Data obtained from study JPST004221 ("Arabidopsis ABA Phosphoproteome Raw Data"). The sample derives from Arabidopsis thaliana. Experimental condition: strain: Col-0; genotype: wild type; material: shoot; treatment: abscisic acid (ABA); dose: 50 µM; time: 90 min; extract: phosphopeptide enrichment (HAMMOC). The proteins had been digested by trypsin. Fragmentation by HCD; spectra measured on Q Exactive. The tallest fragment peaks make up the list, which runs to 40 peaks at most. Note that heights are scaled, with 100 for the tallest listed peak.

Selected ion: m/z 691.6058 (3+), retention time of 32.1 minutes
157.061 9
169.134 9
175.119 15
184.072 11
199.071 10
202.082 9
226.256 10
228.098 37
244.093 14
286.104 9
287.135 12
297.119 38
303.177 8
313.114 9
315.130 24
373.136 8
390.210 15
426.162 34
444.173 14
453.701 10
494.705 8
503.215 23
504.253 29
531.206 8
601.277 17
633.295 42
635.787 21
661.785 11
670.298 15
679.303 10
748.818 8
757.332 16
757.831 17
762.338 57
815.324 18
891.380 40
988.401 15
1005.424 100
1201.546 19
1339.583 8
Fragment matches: [(175.12, "y1"), (184.07, "NS-H2O internal"), (202.08, "NS internal"), (228.10, "b2"), (244.09, "NE internal"), (287.14, "a3"), (297.12, "b3-H2O"), (303.18, "y2"), (315.13, "b3"), (373.14, "NEE internal"), (390.21, "y3"), (426.16, "b4-H2O"), (444.17, "b4"), (494.71, "y8-NH3++"), (503.22, "y8++"), (504.25, "y4"), (531.21, "b5"), (601.28, "y10++"), (633.30, "y5"), (635.79, "y11-H3PO4++"), (679.30, "y12-H3PO4++"), (762.34, "y6"), (815.32, "y14++"), (891.38, "y7"), (988.40, "y8-NH3"), (1005.42, "y8"), (1201.55, "y10")]
Leading candidate: [+42.0106]-ANSESSSS[+79.9663]PVNEEENSQR, 0.98
Molecular formula: C76H122N25O41P
Precursor error: -0.6 ppm
Share of listed intensity explained: 82%
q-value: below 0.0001
Observed mass: 2071.796 Da
Residues the ladder does not order: A1-N2, S6-S8, P9-V10